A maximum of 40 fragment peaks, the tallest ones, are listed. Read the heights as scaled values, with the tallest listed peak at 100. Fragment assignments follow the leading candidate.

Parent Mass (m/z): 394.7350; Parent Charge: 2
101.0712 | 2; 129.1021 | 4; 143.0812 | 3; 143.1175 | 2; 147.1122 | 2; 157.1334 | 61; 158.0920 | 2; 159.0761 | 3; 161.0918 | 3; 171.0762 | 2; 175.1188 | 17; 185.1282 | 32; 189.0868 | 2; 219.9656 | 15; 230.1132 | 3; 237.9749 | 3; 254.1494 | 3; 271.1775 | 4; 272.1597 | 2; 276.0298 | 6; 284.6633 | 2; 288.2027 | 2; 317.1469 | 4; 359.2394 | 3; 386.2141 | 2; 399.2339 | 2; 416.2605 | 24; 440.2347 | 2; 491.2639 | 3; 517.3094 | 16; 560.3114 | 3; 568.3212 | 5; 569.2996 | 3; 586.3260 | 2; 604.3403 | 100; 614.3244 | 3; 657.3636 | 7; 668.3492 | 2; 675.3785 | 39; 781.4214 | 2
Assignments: y1 +R = 175.1188, y2 +I = 288.2027, y3 +A = 359.2394, y4 +G = 416.2605, y5 +T = 517.3094, y6 +S = 604.3403, y7 +A = 675.3785, b2 +LA = 185.1282, b3 +S = 272.1597, y1-NH3 = 158.0920, y2-NH3 = 271.1775, y4-NH3 = 399.2339, y6-H2O = 586.3260, y7-H2O = 657.3636, b3-H2O = 254.1494, a2 = 157.1334, internal-AS = 159.0761, internal-ST-CO = 161.0918, internal-ST-H2O = 171.0762, internal-ST = 189.0868, internal-TGA = 230.1132, internal-ASTG = 317.1469
Peptide matches:
#1 LASTGAIR (prob. 99%)
Modified residues: none
Formula: C33H61N11O11
Calculated mass: 787.4552 Da
Precursor error: +0.3 ppm
Matched intensity: 84%
Backbone bonds with an ion: 7 of 7
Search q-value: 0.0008
Precursor neutral mass: 787.455 Da
Residues the ladder does not order: none

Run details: Digestion was done with trypsin. The instrument used was Orbitrap Fusion. Note that fragments of known charge are reported as if singly charged.